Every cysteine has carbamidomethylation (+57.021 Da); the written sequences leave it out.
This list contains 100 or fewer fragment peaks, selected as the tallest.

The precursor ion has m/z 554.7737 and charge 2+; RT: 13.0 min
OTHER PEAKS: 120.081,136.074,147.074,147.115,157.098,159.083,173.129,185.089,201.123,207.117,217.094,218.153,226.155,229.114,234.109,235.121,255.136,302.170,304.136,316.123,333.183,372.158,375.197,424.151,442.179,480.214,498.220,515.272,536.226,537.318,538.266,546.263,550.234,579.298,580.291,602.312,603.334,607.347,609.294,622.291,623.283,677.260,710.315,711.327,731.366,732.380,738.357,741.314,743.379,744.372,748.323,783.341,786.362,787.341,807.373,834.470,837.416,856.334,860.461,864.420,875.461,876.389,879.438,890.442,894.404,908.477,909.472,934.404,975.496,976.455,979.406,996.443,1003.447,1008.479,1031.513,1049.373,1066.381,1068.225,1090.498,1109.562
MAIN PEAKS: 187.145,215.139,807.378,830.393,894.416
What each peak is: 147.115 = y1; 187.145 = a2; 201.123 = y2-NH3; 215.139 = b2; 218.153 = y2; 302.170 = b3; 333.183 = y3; 480.214 = y4; 546.263 = precursor-NH3++; 710.315 = y6; 743.379 = y7-CH4SO; 807.373 = y7; 876.389 = y8-H2O; 894.404 = y8
Matches: {"TISPMVM(ox)DAK": 0.95, "TISPM(ox)VMDAK": 0.05}
Calculated mass: 1107.5304 Da; Matched intensity: 30%; Protein's organism: Homo sapiens; Measured neutral mass: 1107.533 Da

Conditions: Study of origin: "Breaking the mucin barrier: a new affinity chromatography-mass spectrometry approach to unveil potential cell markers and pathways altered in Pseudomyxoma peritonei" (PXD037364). Organisms in this study: Homo sapiens and Trypanosoma cruzi cruzi. Protein cleavage by trypsin. For these measurements the instrument was TripleTOF 6600.